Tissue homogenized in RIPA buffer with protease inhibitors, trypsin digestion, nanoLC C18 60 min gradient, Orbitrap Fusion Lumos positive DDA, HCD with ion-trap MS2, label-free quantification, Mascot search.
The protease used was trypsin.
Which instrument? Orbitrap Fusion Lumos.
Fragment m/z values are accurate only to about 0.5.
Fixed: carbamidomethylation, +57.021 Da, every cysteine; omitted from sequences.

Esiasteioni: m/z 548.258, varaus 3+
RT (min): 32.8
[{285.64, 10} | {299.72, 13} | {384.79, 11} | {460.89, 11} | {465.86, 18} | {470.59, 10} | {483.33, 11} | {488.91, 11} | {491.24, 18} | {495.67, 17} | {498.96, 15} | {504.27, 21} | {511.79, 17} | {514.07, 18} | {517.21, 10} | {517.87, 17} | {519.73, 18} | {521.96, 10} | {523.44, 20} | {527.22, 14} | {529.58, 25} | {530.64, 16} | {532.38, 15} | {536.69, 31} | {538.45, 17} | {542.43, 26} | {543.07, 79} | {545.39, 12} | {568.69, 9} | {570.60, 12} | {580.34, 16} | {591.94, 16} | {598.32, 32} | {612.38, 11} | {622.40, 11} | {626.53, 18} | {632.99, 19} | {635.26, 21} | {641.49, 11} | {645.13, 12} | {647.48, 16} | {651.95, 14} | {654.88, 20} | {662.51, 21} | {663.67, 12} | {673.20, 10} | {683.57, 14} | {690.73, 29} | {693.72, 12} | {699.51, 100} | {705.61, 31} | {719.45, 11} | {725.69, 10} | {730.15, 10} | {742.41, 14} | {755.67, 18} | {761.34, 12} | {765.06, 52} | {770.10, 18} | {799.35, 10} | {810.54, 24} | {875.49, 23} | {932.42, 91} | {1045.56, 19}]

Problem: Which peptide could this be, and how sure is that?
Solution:
* NMKSHLGNVREQDD, probability 99%

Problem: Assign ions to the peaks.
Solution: 299.72 [b5^2] | 384.79 [b7^2] | 491.24 [b9^2] | 523.44 [y9^2] | 542.43 [prec-18^3] | 580.34 [b5-18] | 591.94 [y10^2] | 598.32 [b5] | 635.26 [y11^2] | 699.51 [y12^2] | 755.67 [b13^2] | 761.34 [y6] | 765.06 [y13^2] | 875.49 [y7] | 932.42 [y8] | 1045.56 [y9]

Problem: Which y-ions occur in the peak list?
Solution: y6, y7, y8, y9, y10, y11, y12 and y13.